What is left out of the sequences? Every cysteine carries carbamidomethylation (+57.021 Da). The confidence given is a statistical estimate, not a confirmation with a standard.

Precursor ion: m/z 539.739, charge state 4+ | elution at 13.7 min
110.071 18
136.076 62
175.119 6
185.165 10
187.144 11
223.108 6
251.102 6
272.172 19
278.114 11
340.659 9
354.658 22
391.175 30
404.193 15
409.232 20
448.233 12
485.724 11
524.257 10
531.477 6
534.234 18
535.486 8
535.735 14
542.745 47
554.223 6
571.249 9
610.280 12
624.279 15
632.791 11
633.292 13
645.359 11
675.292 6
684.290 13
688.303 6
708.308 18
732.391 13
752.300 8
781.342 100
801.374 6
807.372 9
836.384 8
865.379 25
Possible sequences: {"KD(-18.01)GSSNHVYNYQPCDHPR": "outside chance", "KDGS(-18.01)SNHVYNYQPCDHPR": "outside chance", "KDGSS(-18.01)NHVYNYQPCDHPR": "outside chance"}
Localization is not certain.
From protein: Histone-lysine N-methyltransferase EZH2 (EZH2, Q15910)
Position in protein: 510-527
Organism: Homo sapiens
Peak identities (top candidate): 110.071 immonium H; 136.076 immonium Y; 175.119 y_1; 272.172 y_2; 278.114 internal YN; 354.658 b_7(2+); 391.175 y_6(2+); 404.193 b_8(2+); 409.232 y_3; 485.724 b_9(2+); 524.257 y_4; 534.234 b_10-17(2+); 535.486 precursor-17(4+); 535.735 precursor-17(4+) iso1; 542.745 b_10(2+); 554.223 b_6-17; 571.249 b_6; 624.279 b_11(2+); 675.292 y_10(2+); 684.290 y_5; 688.303 b_12(2+); 708.308 b_7; 781.342 y_6; 807.372 b_8

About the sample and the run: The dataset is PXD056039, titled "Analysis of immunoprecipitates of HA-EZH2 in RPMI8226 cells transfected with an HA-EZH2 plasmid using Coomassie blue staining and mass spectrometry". The biological source of the sample is Homo sapiens. Conditions of this sample: strain: RPMI8226; material: myeloma cell line immunoprecipitate; genotype: transfected with HA-EZH2 plasmid; treatment: anti-HA immunoprecipitation (bait HA-EZH2); extract: anti-HA immunoprecipitate, SDS-PAGE gel band, trypsin digest. The protein sample was treated with trypsin for digestion. Fragmentation was carried out by HCD, with LTQ Orbitrap as the instrument.